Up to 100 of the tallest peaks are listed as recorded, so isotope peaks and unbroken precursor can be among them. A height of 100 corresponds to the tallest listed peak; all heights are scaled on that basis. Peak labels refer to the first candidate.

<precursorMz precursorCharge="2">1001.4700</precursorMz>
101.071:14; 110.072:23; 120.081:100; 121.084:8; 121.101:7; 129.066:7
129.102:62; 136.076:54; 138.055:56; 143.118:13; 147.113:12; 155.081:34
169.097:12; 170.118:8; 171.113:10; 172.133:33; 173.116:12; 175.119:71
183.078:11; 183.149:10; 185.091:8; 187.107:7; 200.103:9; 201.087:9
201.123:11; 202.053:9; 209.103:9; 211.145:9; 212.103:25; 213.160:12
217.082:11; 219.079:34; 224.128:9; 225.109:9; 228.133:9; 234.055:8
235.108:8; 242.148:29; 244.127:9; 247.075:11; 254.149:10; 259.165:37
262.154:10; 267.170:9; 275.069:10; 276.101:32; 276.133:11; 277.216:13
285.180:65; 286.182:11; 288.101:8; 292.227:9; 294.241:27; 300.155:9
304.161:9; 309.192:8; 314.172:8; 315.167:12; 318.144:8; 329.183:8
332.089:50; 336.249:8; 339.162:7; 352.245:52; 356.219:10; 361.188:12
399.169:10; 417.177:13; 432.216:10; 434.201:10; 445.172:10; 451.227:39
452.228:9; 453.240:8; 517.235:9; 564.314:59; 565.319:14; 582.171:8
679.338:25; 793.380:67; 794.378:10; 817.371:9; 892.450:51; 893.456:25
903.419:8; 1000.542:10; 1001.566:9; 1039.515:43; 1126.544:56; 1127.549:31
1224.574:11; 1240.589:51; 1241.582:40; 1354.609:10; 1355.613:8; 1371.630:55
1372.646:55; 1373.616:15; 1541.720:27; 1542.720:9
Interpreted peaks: imm F at 120.081; imm F isotope at 121.084; y1 at 175.119; y2 at 304.161; int(FVN) at 361.188; y3-17 at 434.201; y3 at 451.227; y3 isotope at 452.228; y4 at 564.314; y4 isotope at 565.319; y5 at 679.338; y6 at 793.380; y6 isotope at 794.378; y7 at 892.450; y7 isotope at 893.456; y8 at 1039.515; y9 at 1126.544; y9 isotope at 1127.549; y10 at 1240.589; y10 isotope at 1241.582; y11-17 at 1354.609; y11-17 isotope at 1355.613; y11 at 1371.630; y13 at 1541.720; y13 isotope at 1542.720
Putative peptide: [Carbamyl]-SKAMGIMNSFVNDIFER (prob. 0.90)
Precursor mass error: -9.7 ppm
Share of listed intensity explained: 40%
Backbone bonds with an ion: 12 of 16
Residues whose order the peaks leave open: S1-M4, G5-I6

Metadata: This sample is of Homo sapiens origin. Recorded for this sample: material: peripheral blood mononuclear cells; treatment: untreated control; extract: nuclear proteins; method: Q Exactive LC-MS/MS. Peptides were fragmented with HCD.